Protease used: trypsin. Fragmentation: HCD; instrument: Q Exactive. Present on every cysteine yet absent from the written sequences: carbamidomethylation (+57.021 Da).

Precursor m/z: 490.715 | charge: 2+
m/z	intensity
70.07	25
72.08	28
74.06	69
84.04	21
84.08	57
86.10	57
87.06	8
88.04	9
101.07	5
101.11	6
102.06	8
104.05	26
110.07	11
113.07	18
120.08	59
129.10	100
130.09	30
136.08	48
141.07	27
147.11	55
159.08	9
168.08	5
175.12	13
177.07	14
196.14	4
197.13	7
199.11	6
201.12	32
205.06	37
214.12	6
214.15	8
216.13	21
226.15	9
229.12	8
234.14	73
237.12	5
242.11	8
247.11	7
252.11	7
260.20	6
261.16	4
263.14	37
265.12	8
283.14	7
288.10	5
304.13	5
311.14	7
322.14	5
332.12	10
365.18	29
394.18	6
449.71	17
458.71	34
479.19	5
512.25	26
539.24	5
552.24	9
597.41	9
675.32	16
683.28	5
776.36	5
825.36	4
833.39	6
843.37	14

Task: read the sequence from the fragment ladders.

For the precursor at m/z 490.715 in charge state 2+, the neutral mass is 979.415 Da.

Starting from water plus a proton (19.018), the y series reads from the C-terminus:
y1 147.11: +128.09 = K
y2 234.14: +87.03 = S
y3 365.18: +131.04 = M
y4 512.25: +147.07 = F
y5 675.32: +163.07 = Y
y6 776.36: +101.04 = T
y7 833.39: +57.03 = G
Last y ion to whole peptide (MH+): 147.03 = M(+15.99)

The matching sequence is M(ox)GTYFMSK, which has a calculated mass of 979.414 Da.

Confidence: secure
Assignments:
74.06 immonium T
84.08 immonium K-NH3
101.11 immonium K
104.05 immonium M
120.08 immonium F
129.10 y1-H2O+
130.09 y1-NH3+
136.08 immonium Y
141.07 b2-CH4SO+
147.11 y1+
177.07 a2+
205.06 b2+
216.13 y2-H2O+
234.14 y2+
242.11 b3-CH4SO+
288.10 b3-H2O+
304.13 internal-GTY-H2O
322.14 internal-GTY
365.18 y3+
458.71 precursor-CH4SO++
512.25 y4+
552.24 b5-CH4SO+
675.32 y5+
683.28 b6-CH4SO+
776.36 y6+
833.39 y7+